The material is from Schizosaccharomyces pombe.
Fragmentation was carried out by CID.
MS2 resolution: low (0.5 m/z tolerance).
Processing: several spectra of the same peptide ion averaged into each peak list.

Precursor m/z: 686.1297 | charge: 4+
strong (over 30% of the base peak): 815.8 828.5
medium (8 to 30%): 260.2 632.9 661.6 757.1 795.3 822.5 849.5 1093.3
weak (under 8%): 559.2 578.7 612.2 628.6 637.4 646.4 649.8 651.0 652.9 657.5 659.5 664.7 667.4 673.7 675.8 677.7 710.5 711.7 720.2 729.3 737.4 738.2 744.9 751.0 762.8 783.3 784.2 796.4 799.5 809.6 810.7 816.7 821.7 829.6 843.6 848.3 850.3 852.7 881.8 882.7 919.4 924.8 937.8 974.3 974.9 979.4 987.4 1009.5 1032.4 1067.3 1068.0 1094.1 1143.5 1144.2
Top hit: VPTPDVSVVDLTVKLAKPTNYEDIK
ID confidence: 99%
Other candidates: none
Calculated mass: 2740.4899 Da
Cleavages seen: 9 of 24
Stretches of unproven order: V1-P2, P4-V6, S7-V8, V9-D10, L11-V13, K14-K17, P18-N20, Y21-D23, I24-K25
Ion assignments:
- 260.2: y2
- 661.6: b13++
- 667.4: y5
- 795.3: b8
- 796.4: b8 13C
- 815.8: y22+++
- 822.5: b23-H2O+++ or b23-NH3+++
- 828.5: b23+++
- 849.5: y23+++
- 979.4: y8
- 1009.5: b10
- 1067.3: y19++